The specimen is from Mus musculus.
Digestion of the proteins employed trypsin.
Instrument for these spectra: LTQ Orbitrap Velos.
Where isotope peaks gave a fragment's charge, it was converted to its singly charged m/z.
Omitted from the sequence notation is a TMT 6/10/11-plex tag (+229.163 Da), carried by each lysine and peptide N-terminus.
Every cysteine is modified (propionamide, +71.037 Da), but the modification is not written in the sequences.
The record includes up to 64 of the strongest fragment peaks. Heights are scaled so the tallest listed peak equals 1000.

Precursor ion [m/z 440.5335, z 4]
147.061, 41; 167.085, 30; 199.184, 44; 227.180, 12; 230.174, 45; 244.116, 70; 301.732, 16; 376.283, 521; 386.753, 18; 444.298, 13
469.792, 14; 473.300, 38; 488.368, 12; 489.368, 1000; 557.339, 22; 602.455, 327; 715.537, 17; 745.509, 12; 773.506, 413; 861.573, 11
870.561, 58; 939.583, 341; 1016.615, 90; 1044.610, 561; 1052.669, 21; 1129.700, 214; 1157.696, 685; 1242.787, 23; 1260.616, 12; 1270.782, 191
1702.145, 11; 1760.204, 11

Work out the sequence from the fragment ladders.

The precursor has m/z 440.5335 and charge 4+, which gives a neutral mass of 1758.105 Da.

y series read C-terminus first; origin at water plus a proton (19.018):
y1 376.283: +357.265 = K(+229.16)
y2 489.368: +113.085 = L/I
y3 602.455: +113.087 = L/I
y4 715.537: +113.082 = L/I
Difference between MH+ and the last y ion: 1043.58 = an unassigned stretch

We read the b series from the N-terminus, starting from a proton (1.007):
b(n) 773.506: +772.499 = perhaps K(+229.16) + W, after taking off the terminal +229.16 (order unknown)
b(n) 870.561: +97.055 = P
b(n) 1044.610: +174.049 = C(+71.04)
b(n) 1157.696: +113.086 = L/I
b(n) 1270.782: +113.086 = L/I
Going from the last b ion to the whole peptide (MH+ minus water): 470.32 = an unassigned stretch

Result: [772.499 Da]PCLLLK, incomplete where a mass is shown. L is written for L/I.

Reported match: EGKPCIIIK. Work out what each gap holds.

772.499 Da is [+229.1629]-EGK[+229.1629], whose residues add up to 772.485.
Calculated mass 1758.105 Da; observed 1758.105 Da.

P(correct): 99%
Assignments: 199.18 -> internal II-CO; 227.18 -> internal II; 230.17 -> intact tag; 301.73 -> y3 2+; 376.28 -> y1; 489.37 -> y2; 602.46 -> y3; 715.54 -> y4; 745.51 -> a3; 773.51 -> b3; 870.56 -> b4; 1016.62 -> a5; 1044.61 -> b5; 1129.70 -> a6; 1157.70 -> b6; 1242.79 -> a7; 1270.78 -> b7